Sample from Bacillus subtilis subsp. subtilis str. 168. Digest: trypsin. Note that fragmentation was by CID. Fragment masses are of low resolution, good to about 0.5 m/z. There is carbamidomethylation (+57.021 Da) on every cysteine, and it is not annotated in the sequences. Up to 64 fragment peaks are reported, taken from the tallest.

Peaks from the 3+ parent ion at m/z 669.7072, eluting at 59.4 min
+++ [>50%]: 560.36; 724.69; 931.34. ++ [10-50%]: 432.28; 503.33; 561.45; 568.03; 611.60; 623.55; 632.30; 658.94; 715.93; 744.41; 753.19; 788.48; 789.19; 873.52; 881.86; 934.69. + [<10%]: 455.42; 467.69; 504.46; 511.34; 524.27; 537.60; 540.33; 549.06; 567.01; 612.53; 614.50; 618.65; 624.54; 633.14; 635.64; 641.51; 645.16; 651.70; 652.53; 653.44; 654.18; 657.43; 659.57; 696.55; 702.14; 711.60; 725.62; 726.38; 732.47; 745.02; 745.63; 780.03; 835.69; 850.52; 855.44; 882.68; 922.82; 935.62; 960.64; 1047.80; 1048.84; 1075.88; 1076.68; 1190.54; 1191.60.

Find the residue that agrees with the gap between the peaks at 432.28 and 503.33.
The gap is 71.05, which matches alanine (A), residue mass 71.04.

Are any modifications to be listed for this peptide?
No, nothing to report.

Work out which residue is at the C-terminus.
K, lysine.

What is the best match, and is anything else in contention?
NYHPLPIVISEALGAWVK
Est. probability: 0.99

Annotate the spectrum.
y3: 432.28
y4: 503.33
y5: 560.36
y7: 744.41
y8: 873.52
y9: 960.64
y10^2: 537.60
b8: 934.69
b9^2: 524.27
b10^2: 568.03
b11^2: 632.30
b13^2: 724.69
b14^2: 753.19
b16^2: 881.86
b17^2: 931.34
b11-H2O^2: 623.55
b12-H2O^2: 658.94
y4 iso1: 504.46
y5 iso1: 561.45
b8 iso1: 935.62

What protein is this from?
Ornithine aminotransferase (rocD, P38021), residues 21 to 38.

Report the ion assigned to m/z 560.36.
Identity of m/z 560.36: y5 - the last 5 residues (GAWVK), charge 1+.